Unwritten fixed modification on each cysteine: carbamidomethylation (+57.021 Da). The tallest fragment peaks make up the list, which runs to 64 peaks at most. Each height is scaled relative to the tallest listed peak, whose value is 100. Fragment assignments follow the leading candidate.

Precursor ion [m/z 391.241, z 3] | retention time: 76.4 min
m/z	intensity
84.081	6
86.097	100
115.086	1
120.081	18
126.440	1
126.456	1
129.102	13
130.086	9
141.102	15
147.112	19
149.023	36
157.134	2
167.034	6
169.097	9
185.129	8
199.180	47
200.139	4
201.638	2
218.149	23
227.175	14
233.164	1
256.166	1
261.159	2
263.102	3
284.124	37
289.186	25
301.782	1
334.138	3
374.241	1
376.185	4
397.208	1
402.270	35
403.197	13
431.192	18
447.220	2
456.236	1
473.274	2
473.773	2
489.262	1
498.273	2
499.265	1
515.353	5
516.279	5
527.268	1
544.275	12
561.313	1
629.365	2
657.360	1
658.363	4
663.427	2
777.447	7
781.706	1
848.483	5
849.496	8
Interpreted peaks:
147.112 y1
218.149 y2
289.186 y3
402.270 y4
201.638 y4^2
515.353 y5
777.447 y7
848.483 y8
473.274 y9^2
227.175 b2
657.360 b6
129.102 y1-H2O
130.086 y1-NH3
200.139 y2-H2O
199.180 a2
629.365 a6
141.102 int. PA-CO
157.134 int. LA-CO
169.097 int. PA
185.129 int. LA
233.164 int. FI-CO
256.166 int. LAA
261.159 int. FI
263.102 int. DF
284.124 int. PAD
334.138 int. ADF
374.241 int. FIL
376.185 int. DFI
397.208 int. IPAD
431.192 int. PADF
447.220 int. ADFI
544.275 int. PADFI
84.081 immonium K-NH3
86.097 immonium L/I
120.081 immonium F
Call: LIPADFILAAK
Chance of being right: 99%
Modifications: none
Chemical formula: C57H94N12O14
Explained intensity: 84%
Bonds covered: 8 of 10
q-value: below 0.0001
Protein: Glucose-6-phosphate isomerase (SMACR_00816, A0A8S9A3C7)
Protein positions: 413-423
Protein's organism: Sordaria macrospora
Measured neutral mass: 1170.701 Da
Order not fixed by the main ion series: D5-F6

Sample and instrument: The biological source of the sample is Sordaria macrospora. Conditions of this sample: strain: R19027 (wild type); genotype: wild type; genome: PRJNA391581; material: mycelium; time: 7 days; medium: BMM liquid medium; method: trypsin digestion, pH 8. Proteins were digested with trypsin.